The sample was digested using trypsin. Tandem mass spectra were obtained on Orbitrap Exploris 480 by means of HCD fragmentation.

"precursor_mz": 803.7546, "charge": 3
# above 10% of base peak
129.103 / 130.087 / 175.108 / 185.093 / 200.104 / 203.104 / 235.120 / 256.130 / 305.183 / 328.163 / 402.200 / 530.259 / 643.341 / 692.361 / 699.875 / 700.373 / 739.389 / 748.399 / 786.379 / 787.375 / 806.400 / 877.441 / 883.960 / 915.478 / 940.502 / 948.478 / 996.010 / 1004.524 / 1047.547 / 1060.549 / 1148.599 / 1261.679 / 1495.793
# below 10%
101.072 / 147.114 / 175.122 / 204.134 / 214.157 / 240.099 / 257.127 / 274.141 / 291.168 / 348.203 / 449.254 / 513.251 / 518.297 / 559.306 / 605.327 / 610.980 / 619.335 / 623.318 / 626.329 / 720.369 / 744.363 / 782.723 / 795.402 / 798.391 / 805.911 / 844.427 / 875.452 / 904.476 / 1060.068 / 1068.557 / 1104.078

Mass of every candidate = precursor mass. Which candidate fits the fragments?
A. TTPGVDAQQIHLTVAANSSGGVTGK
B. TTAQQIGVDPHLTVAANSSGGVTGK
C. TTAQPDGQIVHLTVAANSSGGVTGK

Answer: B

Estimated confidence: 99%
Fragment ions: 101.072 imm(Q) | 129.103 y1-H2O | 130.087 y1-NH3 | 147.114 y1 | 175.108 a2 | 185.093 b2-H2O | 200.104 int AQ | 203.104 b2 | 204.134 y2 | 235.120 int PH | 256.130 b3-H2O | 257.127 int QQ | 274.141 b3 | 305.183 y3 | 328.163 int AQQ | 348.203 int PHL | 402.200 b4 | 449.254 int PHLT | 518.297 y6 | 530.259 b5 | 605.327 y7 | 643.341 b6 | 692.361 y8 | 699.875 y15 2+ | 700.373 y15 2+ isotope | 739.389 y16-H2O 2+ | 748.399 y16 2+ | 805.911 y17 2+ | 806.400 y9 | 875.452 y19-NH3 2+ | 877.441 y10 | 883.960 y19 2+ | 940.502 y20 2+ | 948.478 y11 | 996.010 y21-NH3 2+ | 1004.524 y21 2+ | 1047.547 y12 | 1068.557 y22 2+ | 1104.078 y23 2+ | 1148.599 y13 | 1261.679 y14 | 1495.793 y16